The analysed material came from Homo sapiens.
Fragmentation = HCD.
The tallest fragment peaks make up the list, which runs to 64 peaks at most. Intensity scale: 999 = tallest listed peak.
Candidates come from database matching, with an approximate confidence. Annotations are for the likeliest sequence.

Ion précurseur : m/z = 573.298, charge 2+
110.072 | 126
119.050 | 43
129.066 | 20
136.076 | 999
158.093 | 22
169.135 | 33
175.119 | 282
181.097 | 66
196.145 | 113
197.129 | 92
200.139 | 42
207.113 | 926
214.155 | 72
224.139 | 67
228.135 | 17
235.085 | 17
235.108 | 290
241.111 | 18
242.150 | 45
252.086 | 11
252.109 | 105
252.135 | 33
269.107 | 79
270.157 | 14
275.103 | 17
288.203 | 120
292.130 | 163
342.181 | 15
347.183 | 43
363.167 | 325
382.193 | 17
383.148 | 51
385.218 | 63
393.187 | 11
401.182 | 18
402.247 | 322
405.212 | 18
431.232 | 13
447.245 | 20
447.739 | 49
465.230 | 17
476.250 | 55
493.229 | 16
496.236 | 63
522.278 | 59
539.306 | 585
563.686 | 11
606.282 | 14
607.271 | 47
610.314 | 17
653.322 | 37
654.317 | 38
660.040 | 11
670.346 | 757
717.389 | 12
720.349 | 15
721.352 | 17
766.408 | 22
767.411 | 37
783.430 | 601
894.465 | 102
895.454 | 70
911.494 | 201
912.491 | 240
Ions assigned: y(1) +R at 175.119, y(2) +I at 288.203, y(3) +N at 402.247, y(4) +H at 539.306, y(4)^2+ at 270.157, y(5) +M at 670.346, y(6) +L at 783.430, y(7) +Q at 911.494, b(2) +AY at 235.108, b(3) +Q at 363.167, b(4) +L at 476.250, y(1)-NH3 at 158.093, y(3)-NH3 at 385.218, y(4)-NH3 at 522.278, y(5)-NH3 at 653.322, y(6)-NH3 at 766.408, y(7)-NH3 at 894.465, y(7)-NH3^2+ at 447.739, a(2) at 207.113, NI-CO internal at 200.139, QL-CO internal at 214.155, NI internal at 228.135, MH-CO internal at 241.111, QL internal at 242.150, HN internal at 252.109, MH internal at 269.107, YQ internal at 292.130, LMH internal at 382.193, MHN internal at 383.148, YQL internal at 405.212, LMHN internal at 496.236, immonium H at 110.072, immonium Y at 136.076
Top candidate: AYQLMHNIR (almost certain, 99%)
Modifications: none
Formula: C50H80N16O13S
Calculated monoisotopic mass: 1144.5811 Da
Backbone bonds with an ion: 7 of 8
Organism: Homo sapiens
Precursor neutral mass: 1144.581 Da
Stretches of unproven order: A1-Y2